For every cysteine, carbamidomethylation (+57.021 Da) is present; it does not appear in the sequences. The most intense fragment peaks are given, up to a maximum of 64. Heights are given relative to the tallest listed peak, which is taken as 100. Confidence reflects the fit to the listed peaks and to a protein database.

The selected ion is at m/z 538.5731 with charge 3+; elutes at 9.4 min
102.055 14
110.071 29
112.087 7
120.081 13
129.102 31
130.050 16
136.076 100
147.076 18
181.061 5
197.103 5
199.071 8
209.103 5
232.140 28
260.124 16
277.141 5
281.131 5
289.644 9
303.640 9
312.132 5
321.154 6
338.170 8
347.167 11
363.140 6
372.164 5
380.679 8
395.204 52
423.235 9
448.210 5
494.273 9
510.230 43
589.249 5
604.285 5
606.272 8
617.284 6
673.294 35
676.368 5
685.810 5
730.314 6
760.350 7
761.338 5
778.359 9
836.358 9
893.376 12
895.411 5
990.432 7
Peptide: ENHRSPGYYDGRY, 99%
Modifications: none | Theoretical neutral mass: 1612.7019 Da | Intensity explained: 63% | Cleavages seen: 8 of 12 | Residues whose order the peaks leave open: E1-N2, R4-S5, G11-Y13
Annotated peaks: [(395.20, "y3+"), (510.23, "y4+"), (673.29, "y5+"), (836.36, "y6+"), (893.38, "y7+"), (990.43, "y8+"), (617.28, "y10++"), (685.81, "y11++"), (778.36, "b7+"), (321.15, "y2-NH3+"), (363.14, "b3-H2O+"), (260.12, "b4-H2O++"), (606.27, "b5-H2O+"), (303.64, "b5-H2O++"), (760.35, "b7-H2O+"), (761.34, "b7-NH3+"), (380.68, "b7-H2O++"), (102.06, "a1+"), (110.07, "H immonium"), (112.09, "R-NH3 immonium"), (136.08, "Y immonium")]

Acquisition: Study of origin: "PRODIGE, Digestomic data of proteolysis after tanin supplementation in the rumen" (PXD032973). Sample organism: Medicago x varia. The workflow contained no protease digestion step.